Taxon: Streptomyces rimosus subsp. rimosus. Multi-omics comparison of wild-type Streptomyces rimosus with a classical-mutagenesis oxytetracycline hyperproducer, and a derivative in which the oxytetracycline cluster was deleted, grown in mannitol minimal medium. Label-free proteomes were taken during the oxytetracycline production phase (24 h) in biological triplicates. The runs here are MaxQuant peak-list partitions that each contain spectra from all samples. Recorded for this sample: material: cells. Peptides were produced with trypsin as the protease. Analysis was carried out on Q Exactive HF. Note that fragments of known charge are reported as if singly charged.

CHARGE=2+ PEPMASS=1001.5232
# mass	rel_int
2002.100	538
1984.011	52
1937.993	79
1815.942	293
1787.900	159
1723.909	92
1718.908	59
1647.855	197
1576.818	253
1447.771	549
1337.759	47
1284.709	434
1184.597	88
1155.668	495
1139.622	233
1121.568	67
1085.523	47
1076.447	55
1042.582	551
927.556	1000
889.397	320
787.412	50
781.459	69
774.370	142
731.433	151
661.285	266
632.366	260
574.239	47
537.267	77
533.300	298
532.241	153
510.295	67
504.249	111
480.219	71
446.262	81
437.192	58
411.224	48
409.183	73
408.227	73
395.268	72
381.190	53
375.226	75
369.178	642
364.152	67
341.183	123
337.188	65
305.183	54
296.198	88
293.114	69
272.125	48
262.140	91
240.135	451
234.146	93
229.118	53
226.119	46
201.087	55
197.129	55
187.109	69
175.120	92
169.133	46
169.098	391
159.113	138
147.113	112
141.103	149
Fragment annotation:
- 175.120: y1
- 1139.622: y12
- 1337.759: y14
- 437.192: b3
Proposed sequence: C[Carbamidomethyl]YLEVVVPVADAQGLAAAR
Estimated confidence: 65%
Precursor neutral mass: 2001.032 Da